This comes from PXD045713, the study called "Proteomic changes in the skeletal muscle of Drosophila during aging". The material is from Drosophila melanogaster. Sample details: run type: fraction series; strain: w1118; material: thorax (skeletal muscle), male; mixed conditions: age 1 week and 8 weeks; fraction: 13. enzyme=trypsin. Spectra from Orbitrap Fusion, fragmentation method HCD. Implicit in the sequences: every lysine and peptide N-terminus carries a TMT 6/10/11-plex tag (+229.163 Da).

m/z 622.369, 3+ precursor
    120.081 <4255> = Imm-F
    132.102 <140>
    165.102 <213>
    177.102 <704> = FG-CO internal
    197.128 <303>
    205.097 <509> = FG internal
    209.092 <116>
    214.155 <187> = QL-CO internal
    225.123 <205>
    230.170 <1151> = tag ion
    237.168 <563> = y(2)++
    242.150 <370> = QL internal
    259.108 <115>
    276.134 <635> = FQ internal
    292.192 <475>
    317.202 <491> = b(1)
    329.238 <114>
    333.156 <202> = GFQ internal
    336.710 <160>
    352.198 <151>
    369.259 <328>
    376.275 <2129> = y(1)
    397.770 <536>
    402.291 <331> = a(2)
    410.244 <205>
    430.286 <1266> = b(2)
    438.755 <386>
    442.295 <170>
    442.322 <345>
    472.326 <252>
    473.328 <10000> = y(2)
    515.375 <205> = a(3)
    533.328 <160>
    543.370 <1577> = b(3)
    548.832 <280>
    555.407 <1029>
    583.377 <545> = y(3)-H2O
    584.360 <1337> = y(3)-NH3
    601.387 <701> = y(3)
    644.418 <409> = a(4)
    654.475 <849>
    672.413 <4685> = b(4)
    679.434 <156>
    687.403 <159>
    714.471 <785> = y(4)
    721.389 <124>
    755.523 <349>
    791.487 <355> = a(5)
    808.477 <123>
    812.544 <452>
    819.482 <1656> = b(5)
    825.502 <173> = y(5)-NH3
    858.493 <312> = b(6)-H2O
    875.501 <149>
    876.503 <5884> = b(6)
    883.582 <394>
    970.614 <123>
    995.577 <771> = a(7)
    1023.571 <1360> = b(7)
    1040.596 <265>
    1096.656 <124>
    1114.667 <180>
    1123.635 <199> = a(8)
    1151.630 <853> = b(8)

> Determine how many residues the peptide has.
12 residues in total.

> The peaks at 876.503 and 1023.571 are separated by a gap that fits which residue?
Gap: 147.068 | Match: phenylalanine (F) | Residue mass: 147.068

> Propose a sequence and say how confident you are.
SIIEFGFQLQPK [very high]

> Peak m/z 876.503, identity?
Ion b(6) is the peak at m/z 876.503: the first 6 residues (SIIEFG), charge 1+.

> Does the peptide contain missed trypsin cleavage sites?
No missed cleavages.